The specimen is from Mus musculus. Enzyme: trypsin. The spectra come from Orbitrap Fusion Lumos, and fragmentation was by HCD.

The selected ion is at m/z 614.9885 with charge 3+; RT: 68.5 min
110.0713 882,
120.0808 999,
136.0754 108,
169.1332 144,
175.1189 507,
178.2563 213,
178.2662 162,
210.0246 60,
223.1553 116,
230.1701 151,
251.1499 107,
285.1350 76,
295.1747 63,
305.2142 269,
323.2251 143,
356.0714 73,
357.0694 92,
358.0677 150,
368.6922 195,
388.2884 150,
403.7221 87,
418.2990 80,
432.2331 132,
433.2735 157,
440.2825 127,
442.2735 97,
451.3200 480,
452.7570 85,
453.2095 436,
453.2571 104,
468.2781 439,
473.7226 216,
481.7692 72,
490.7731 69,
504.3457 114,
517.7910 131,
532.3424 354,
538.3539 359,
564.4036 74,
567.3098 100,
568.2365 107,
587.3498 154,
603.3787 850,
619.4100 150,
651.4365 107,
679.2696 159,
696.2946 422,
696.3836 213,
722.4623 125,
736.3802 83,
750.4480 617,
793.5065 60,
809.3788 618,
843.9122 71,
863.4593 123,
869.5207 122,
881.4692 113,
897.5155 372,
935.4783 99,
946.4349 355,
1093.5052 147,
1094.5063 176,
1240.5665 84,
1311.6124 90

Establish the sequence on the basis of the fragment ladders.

In neutral form, the 3+ precursor at m/z 614.9885 has a mass of 1841.944 Da.

y series read C-terminus first; origin at water plus a proton (19.018):
y1 175.1189: +156.1011 = R
y3 453.2095: +278.0906 = a gap that may be D + Y, or F + M, or M + M(+15.99) (this step gives no order)
y4 568.2365: +115.0270 = D
y5 696.2946: +128.0581 = Q
y6 809.3788: +113.0842 = L/I
y7 946.4349: +137.0561 = H
y8 1093.5052: +147.0703 = F
y9 1240.5665: +147.0613 = F
y10 1311.6124: +71.0459 = A
Taking the last y ion from MH+ leaves 531.34 = a gap that may be A + R, or L/I + N, or Q + V, after taking off the terminal +304.21 (this step gives no order)

b series, N-terminal residue first, counted from a proton (1.007):
b? 433.2735: +432.2662 = a gap that may be Q, or A + G, after taking off the terminal +304.21 (this step gives no order)
b? 532.3424: +99.0689 = V
b? 603.3787: +71.0363 = A
b? 750.4480: +147.0693 = F
b? 897.5155: +147.0675 = F

Partial sequence: {432.2662}VAFFHLQD{278.0906}R. L stands for leucine or isoleucine, which have the same mass.

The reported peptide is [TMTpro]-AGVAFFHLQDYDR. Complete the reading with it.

432.2662 Da is [TMTpro]-AG, whose residues add up to 432.266.
278.0906 Da is YD, whose residues add up to 278.090.
The whole peptide comes to 1841.939 Da, against 1841.944 measured.

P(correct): 99%
Assignments: 175.1189 -> y1 | 453.2095 -> y3 | 568.2365 -> y4 | 696.2946 -> y5 | 809.3788 -> y6 | 946.4349 -> y7 | 473.7226 -> y7^2 | 1093.5052 -> y8 | 1240.5665 -> y9 | 1311.6124 -> y10 | 433.2735 -> b2 | 532.3424 -> b3 | 603.3787 -> b4 | 750.4480 -> b5 | 897.5155 -> b6 | 517.7910 -> b7^2 | 679.2696 -> y5-17 | 504.3457 -> a3 | 869.5207 -> a6 | 223.1553 -> int. HL-28 | 251.1499 -> int. HL | 285.1350 -> int. FH | 110.0713 -> Imm-H | 120.0808 -> Imm-F | 136.0754 -> Imm-Y | 305.2142 -> tag ion | 1094.5063 -> y8 13C